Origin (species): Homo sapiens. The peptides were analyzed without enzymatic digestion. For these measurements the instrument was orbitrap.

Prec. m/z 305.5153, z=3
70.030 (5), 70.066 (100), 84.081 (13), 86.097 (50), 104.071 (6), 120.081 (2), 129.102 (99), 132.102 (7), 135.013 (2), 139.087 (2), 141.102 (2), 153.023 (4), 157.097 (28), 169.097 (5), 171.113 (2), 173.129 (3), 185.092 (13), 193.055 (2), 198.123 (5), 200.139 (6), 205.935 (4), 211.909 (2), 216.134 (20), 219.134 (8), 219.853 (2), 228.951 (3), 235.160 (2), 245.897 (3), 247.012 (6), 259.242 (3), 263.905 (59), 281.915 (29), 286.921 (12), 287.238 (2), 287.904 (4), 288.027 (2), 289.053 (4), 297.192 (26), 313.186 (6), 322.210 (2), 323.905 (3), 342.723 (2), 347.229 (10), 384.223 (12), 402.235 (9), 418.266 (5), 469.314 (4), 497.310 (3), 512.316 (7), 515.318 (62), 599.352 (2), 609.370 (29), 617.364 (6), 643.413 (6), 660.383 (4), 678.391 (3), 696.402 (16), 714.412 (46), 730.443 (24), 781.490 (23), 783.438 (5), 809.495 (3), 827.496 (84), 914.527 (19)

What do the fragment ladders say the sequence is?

Precursor m/z = 305.5153, charge = 3+, neutral mass = 913.524 Da.

From a start of water plus a proton (19.018), the y ions read from the C-terminal end:
y1 132.102: +113.084 = L/I
y2 219.134: +87.032 = S
y3 347.229: +128.095 = K
y4 418.266: +71.037 = A
y5 515.318: +97.052 = P
y6 643.413: +128.095 = K
y7 730.443: +87.030 = S
y8 827.496: +97.053 = P
The whole peptide (MH+) lies 87.04 above the last y ion, matching S

b series, read from the N-terminus, beginning at a proton (1.007):
b2 185.092: +184.085 = a gap, perhaps P + S
b(n) 696.402: +511.310 = a gap (residues unknown)
b(n) 783.438: +87.036 = S
Whole peptide (MH+, less water) minus the last b ion: 113.08 = L/I

The match is SPSKPAKSL (calculated mass 913.523 Da). The steps do not tell L from I, so the letters chosen there are not shown by the ladders.

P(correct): 99%
Fragment ions:
imm P: 70.066
imm K-NH3: 84.081
imm L/I: 86.097
y1: 132.102
int(PA-CO): 141.102
a2: 157.097
int(PA): 169.097
b2: 185.092
int(SK-H2O): 198.123
int(AK): 200.139
int(SK): 216.134
y2: 219.134
int(KPA): 297.192
int(PSK): 313.186
y6(2+): 322.210
y3: 347.229
int(SKPA): 384.223
y4: 418.266
y5-H2O: 497.310
y5: 515.318
int(PSKPAK): 609.370
y6: 643.413
b7-H2O: 678.391
b7: 696.402
y7: 730.443
b8: 783.438
y8: 827.496
precursor: 914.527